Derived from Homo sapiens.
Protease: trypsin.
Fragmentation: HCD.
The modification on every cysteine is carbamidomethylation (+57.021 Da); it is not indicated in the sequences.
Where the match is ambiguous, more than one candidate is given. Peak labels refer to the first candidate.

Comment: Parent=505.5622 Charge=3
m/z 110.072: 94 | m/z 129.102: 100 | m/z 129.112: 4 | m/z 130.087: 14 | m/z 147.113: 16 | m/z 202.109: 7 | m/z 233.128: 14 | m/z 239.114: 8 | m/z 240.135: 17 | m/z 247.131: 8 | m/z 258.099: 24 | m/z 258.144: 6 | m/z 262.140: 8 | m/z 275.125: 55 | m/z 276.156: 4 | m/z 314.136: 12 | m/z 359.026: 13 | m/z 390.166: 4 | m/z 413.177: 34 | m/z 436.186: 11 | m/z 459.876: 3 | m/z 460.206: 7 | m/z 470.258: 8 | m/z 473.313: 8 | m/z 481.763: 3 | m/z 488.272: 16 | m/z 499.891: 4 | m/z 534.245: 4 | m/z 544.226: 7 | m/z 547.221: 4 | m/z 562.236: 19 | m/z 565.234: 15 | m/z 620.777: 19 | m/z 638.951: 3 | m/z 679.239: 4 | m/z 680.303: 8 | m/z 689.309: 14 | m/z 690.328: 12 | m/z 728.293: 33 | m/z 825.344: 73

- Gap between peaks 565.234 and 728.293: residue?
  For a gap of 163.059, the match is tyrosine (Y), with residue mass 163.063.

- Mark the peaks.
  147.11 (y1), 276.16 (y2), 436.19 (y3), 565.23 (y4), 728.29 (y5), 825.34 (y6), 413.18 (y6++), 620.78 (y10++), 689.31 (y11++), 459.88 (y11+++), 275.13 (b2), 562.24 (b5), 690.33 (b6), 129.10 (y1-H2O), 130.09 (y1-NH3), 258.14 (y2-H2O), 547.22 (y4-H2O), 680.30 (y11-H2O++), 544.23 (b5-H2O), 247.13 (a2), 534.25 (a5), 499.89 (parent-NH3+++), 239.11 (internal HT), 390.17 (internal PYE), 679.24 (internal PYECE), 110.07 (H immonium)

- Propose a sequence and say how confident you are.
  HHTGEKPYECEK - 0.99